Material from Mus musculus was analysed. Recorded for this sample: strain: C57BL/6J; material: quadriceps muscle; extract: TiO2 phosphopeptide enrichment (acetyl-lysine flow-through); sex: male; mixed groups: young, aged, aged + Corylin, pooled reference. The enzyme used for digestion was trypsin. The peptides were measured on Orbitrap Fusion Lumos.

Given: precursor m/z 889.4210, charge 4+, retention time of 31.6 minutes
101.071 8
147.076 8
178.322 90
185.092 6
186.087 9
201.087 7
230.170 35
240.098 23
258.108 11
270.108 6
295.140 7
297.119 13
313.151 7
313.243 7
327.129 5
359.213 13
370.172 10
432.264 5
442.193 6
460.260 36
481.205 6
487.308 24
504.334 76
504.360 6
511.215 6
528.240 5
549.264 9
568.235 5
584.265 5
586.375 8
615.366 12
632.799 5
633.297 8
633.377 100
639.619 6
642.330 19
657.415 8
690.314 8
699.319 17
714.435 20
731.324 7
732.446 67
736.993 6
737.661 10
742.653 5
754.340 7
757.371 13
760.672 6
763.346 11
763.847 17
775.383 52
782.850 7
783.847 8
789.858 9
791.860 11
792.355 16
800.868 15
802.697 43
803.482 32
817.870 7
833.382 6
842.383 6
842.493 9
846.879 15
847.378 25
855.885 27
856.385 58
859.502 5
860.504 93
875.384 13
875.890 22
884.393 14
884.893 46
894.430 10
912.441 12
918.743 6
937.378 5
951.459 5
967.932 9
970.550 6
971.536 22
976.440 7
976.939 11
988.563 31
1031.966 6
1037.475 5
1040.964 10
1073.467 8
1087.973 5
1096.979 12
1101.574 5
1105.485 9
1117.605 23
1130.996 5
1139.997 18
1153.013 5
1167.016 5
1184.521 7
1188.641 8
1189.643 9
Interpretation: (tmt)-ETPW(diox)HGQGQDQGQGPSQESAAEQGAVEK(tmt)Q, 90%
Mods: a TMT 6/10/11-plex tag on the N-terminus, dioxidation on W4 and a TMT 6/10/11-plex tag on K28; Molecular formula: C142[13C]8H230N42[15N]2O56; Monoisotopic mass: 3553.6711 Da; Mass error: -4.6 ppm; Matched intensity: 68%; Cleavages seen: 20 of 28; Taxon: Mus musculus; Order not shown by the fragments: P3-W4, G6-Q7, G8-D10, P15-S16, Q17-A20
Explained peaks: 147.076 is y1 +Q, 504.334 is y2 +K(tmt), 633.377 is y3 +E, 732.446 is y4 +V, 803.482 is y5 +A, 860.504 is y6 +G, 988.563 is y7 +Q, 1117.605 is y8 +E, 1188.641 is y9 +A, 359.213 is b1 +(tmt)-E, 460.260 is b2 +T, 775.383 is b4 +PW(diox), 912.441 is b5 +H, 549.264 is b7++ +GQ, 699.319 is b10++ +GQD, 763.346 is b11++ +Q, 791.860 is b12++ +G, 855.885 is b13++ +Q, 884.393 is b14++ +G, 976.440 is b16++ +PS, 487.308 is y2-NH3, 615.366 is y3-H2O, 714.435 is y4-H2O, 842.493 is y6-H2O, 970.550 is y7-H2O, 971.536 is y7-NH3, 757.371 is b4-H2O, 894.430 is b5-H2O, 951.459 is b6-H2O, 632.799 is b9-H2O++, 633.297 is b9-NH3++, 690.314 is b10-H2O++, 754.340 is b11-H2O++, 782.850 is b12-H2O++, 846.879 is b13-H2O++, 847.378 is b13-NH3++, 875.890 is b14-NH3++, 967.932 is b16-NH3++, 1139.997 is b19-NH3++, 432.264 is a2, 185.092 is PS internal, 186.087 is GQ internal, 201.087 is AE internal, 240.098 is QE-H2O internal, 258.108 is QE internal, 295.140 is PSQ-H2O internal, 313.151 is PSQ internal, 370.172 is QGPS internal, 442.193 is PSQE internal, 586.375 is VEK(tmt) internal, 657.415 is AVEK(tmt) internal, 101.071 is imm. Q, 230.170 is whole tag, 763.847 is b11++ 13C, 792.355 is b12++ 13C, 976.939 is b16++ 13C, 1189.643 is y9 13C